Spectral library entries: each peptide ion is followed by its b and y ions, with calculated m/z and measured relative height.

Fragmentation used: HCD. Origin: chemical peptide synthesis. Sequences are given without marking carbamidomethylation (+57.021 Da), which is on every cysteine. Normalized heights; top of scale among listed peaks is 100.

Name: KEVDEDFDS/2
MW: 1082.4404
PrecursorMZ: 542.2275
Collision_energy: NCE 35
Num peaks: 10
106.050 100 y1
221.077 51 y2
258.145 16 b2
357.213 33 b3
368.145 1 y3
472.240 23 b4
601.283 18 b5
716.310 80 b6
863.378 16 b7
978.405 18 b8

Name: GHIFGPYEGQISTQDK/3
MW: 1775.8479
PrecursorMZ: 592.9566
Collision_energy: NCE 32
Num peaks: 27
147.113 6 y1
195.088 19 b2
262.140 16 y2
289.643 1 y5²⁺
305.161 19 b6²⁺
308.172 22 b3
346.185 3 y6²⁺
386.692 6 b7²⁺
410.214 1 y7²⁺
451.214 11 b8²⁺
455.240 10 b4
479.725 4 b9²⁺
491.246 22 y4
512.262 48 b5
543.754 2 b10²⁺
578.278 100 y5
609.314 12 b6
691.362 59 y6
772.378 39 b7
819.421 8 y7
860.420 3 y15²⁺
876.442 33 y8
901.420 16 b8
958.442 7 b9
1005.485 9 y9
1086.500 21 b10
1168.548 2 y10

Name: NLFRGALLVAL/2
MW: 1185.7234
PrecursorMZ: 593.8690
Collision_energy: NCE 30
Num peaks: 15
132.102 24 y1
203.139 49 y2
228.134 3 b2
302.207 5 y3
330.185 1 b6²⁺
386.727 6 b7²⁺
443.269 18 b8²⁺
492.803 5 b9²⁺
531.304 2 b4
659.362 6 b6
772.446 39 b7
885.531 100 b8
959.604 5 y9
984.599 54 b9
1055.636 14 b10

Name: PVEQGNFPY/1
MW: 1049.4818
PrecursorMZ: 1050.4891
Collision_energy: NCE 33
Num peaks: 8
197.128 45 b2
279.134 100 y2
326.171 82 b3
426.202 15 y3
454.230 84 b4
511.251 35 b5
625.294 82 b6
772.362 86 b7

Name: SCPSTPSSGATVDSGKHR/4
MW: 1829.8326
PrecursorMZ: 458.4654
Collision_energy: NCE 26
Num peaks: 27
175.119 13 y1
248.070 94 b2
292.667 23 y5²⁺
312.178 15 y2
345.123 3 b3
350.180 11 y6²⁺
372.191 10 y11³⁺
399.714 16 y7²⁺
432.155 4 b4
433.553 92 y13³⁺
450.238 43 y8²⁺
467.236 7 y14³⁺
485.757 30 y9²⁺
497.294 8 y4
514.268 86 y10²⁺
528.597 32 y16³⁺
533.202 22 b5
557.784 100 y11²⁺
584.326 24 y5
601.300 78 y12²⁺
649.826 59 y13²⁺
699.353 41 y6
700.350 28 y14²⁺
743.866 8 y15²⁺
798.422 17 y7
899.469 9 y8
970.506 2 y9

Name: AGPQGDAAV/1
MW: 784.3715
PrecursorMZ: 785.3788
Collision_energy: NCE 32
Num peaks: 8
226.119 100 b3
354.177 32 b4
411.199 13 b5
526.226 38 b6
597.263 39 b7
657.320 62 y7
668.300 31 b8
714.342 7 y8

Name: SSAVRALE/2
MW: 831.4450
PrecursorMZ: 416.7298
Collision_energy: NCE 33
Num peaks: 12
148.060 19 y1
175.071 18 b2
246.108 2 b3
261.145 3 y2
329.698 1 y6²⁺
488.283 20 y4
501.278 8 b5
572.315 12 b6
587.351 47 y5
658.388 100 y6
685.399 5 b7
745.420 25 y7

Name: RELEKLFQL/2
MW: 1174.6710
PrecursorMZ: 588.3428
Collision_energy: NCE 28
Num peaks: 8
260.160 38 y2
407.229 25 y3
458.766 25 b7²⁺
522.795 38 b8²⁺
528.278 50 b4
656.373 50 b5
769.457 75 b6
916.525 100 b7

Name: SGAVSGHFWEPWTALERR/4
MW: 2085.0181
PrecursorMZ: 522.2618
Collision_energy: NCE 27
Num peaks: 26
145.061 33 b2
166.114 10 y2²⁺
175.119 3 y1
216.098 27 b3
287.177 6 y4²⁺
298.643 1 b7²⁺
315.166 5 b4
331.220 1 y2
343.526 4 y8³⁺
373.219 1 y6²⁺
402.198 1 b5
466.259 2 y7²⁺
514.785 28 y8²⁺
543.276 17 y12³⁺
562.283 15 y13³⁺
579.307 6 y9²⁺
591.294 83 y14³⁺
624.316 100 y15³⁺
647.995 85 y16³⁺
667.003 58 y17³⁺
672.346 26 y10²⁺
745.881 32 y11²⁺
814.410 5 y12²⁺
842.921 5 y13²⁺
886.437 9 y14²⁺
929.426 1 b9

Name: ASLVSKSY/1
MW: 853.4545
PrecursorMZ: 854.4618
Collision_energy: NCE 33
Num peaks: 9
269.113 14 y2
272.160 100 b3
371.229 57 b4
397.208 75 y3
458.261 30 b5
484.240 75 y4
583.309 25 y5
586.356 11 b6
673.388 64 b7